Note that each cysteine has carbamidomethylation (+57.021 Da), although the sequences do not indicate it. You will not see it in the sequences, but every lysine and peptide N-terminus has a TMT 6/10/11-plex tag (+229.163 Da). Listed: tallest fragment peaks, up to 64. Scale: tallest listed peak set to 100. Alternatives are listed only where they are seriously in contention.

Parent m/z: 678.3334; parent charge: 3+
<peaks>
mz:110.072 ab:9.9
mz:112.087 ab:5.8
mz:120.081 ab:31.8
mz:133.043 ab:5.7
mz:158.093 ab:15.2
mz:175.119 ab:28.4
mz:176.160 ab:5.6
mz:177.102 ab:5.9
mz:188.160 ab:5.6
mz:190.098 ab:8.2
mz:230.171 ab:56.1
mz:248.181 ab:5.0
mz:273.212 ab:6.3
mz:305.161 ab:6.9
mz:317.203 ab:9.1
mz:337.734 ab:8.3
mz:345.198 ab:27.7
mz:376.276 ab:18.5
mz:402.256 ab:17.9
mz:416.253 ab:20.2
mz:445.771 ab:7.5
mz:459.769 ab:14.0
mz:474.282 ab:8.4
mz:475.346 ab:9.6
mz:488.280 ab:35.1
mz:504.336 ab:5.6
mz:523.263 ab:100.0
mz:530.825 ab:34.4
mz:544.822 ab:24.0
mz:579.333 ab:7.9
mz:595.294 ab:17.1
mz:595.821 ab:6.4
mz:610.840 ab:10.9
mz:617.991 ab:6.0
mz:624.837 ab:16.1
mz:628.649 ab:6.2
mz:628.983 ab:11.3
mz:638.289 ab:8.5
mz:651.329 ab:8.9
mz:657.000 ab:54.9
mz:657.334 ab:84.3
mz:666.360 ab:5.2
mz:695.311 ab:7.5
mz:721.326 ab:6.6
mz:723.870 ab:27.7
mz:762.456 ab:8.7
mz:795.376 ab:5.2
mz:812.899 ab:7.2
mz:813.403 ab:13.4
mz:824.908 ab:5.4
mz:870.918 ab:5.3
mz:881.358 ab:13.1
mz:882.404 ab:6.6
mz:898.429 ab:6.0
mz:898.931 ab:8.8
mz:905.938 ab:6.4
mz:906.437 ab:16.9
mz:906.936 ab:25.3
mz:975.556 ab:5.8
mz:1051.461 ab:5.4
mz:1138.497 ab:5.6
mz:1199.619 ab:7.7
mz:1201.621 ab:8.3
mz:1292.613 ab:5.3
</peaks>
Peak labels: 175.12 = y1 +R; 523.26 = y5; 638.29 = y6 +D; 345.20 = b1 +D; 416.25 = b3^2 +KE; 459.77 = b4^2 +S; 975.56 = b5 +G; 488.28 = b5^2; 544.82 = b6^2 +I; 624.84 = b7^2 +C; 158.09 = y1-NH3; 305.16 = y2-NH3; 721.33 = y7-CH4SO; 881.36 = y8-CH4SO; 1051.46 = y10-CH4SO; 1138.50 = y11-CH4SO; 317.20 = a1; 657.00 = p-CH4SO^3; 112.09 = R-NH3 immonium; 120.08 = F immonium; 133.04 = C(cam) immonium; 230.17 = intact tag; 657.33 = p-CH4SO^3+i
Candidates, best first:
1. DKESGICM[Oxidation]DSGGFR - 0.99
Molecular formula: C78[13C]8H139N21[15N]2O29S2; Precursor error: +1.2 ppm; Backbone bonds with an ion: 9 of 13; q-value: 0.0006; From protein: Secernin-2 (Scrn2, Q8VCA8)

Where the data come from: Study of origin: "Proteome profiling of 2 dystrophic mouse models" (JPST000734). Organism: Mus musculus. Recorded for this sample: strain: C57BL/6 background; material: tibialis anterior muscle; health: mixed: healthy and Duchenne muscular dystrophy models; time: 16 weeks of age; multiplexed genotypes: wild type, mdx, mdx52 (3 mice each); fraction: IEF fraction 44. Protease used: trypsin. Which instrument and fragmentation? Q Exactive and HCD.